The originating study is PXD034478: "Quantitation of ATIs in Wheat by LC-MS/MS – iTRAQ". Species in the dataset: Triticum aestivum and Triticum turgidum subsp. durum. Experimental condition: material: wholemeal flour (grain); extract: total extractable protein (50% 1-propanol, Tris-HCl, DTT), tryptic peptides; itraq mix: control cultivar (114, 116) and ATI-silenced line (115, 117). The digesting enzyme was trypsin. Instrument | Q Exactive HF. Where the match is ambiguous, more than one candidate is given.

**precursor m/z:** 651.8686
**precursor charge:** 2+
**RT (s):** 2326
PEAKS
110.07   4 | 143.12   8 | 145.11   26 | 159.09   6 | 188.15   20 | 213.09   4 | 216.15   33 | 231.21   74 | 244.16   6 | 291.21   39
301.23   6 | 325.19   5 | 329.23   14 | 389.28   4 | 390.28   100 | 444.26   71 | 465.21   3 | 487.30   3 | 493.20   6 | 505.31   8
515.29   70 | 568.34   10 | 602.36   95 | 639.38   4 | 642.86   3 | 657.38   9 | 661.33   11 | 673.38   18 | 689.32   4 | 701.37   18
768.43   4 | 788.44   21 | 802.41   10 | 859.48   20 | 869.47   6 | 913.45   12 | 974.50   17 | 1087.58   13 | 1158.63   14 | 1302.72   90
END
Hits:
#1 (+144.10)-AIDAWPDVK(+144.10): confident, 99%
Molecular formula: C55[13C]6H95N13[15N]2O16; Matched intensity: 79%; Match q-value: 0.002
Assignments: {"145.11": "cleaved tag", "159.09": "imm(W)", "188.15": "a1+", "213.09": "PD internal", "216.15": "b1+", "291.21": "y1+", "301.23": "a2+", "329.23": "b2+", "390.28": "y2+", "444.26": "b3+", "487.30": "y3-H2O+", "505.31": "y3+", "515.29": "b4+", "602.36": "y4+", "642.86": "prec-H2O++", "673.38": "a5+", "701.37": "b5+", "788.44": "y5+", "859.48": "y6+", "913.45": "b7+", "974.50": "y7+", "1087.58": "y8+", "1302.72": "prec+"}